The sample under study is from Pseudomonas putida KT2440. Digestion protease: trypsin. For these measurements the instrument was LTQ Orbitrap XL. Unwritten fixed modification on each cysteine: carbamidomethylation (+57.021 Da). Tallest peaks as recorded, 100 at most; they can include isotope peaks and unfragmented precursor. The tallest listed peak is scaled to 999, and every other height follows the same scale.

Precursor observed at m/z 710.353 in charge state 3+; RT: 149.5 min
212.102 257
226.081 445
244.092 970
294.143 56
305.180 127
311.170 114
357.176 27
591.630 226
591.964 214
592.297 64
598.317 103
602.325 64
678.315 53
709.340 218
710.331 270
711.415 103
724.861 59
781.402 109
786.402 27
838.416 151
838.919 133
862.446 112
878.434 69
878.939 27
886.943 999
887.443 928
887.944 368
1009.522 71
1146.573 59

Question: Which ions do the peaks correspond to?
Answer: [(305.18, "y3 +SAK"), (862.45, "y8"), (1009.52, "y9 +F"), (1146.57, "y10 +H"), (724.86, "y13(2+) +NST"), (781.40, "y14(2+) +I"), (838.42, "y15(2+) +N"), (886.94, "y16(2+) +P"), (591.63, "y16(3+)"), (244.09, "b2 +EN"), (357.18, "b3 +I"), (878.43, "y16-NH3(2+)"), (226.08, "b2-H2O"), (212.10, "int(PN)"), (591.96, "y16(3+) iso1"), (592.30, "y16(3+) iso2"), (838.92, "y15(2+) iso1"), (878.94, "y16-NH3(2+) iso1"), (887.44, "y16(2+) iso1"), (887.94, "y16(2+) iso2")]

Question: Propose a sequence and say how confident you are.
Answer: ENIPNINSTHFSVEEISAK
ID confidence: 0.99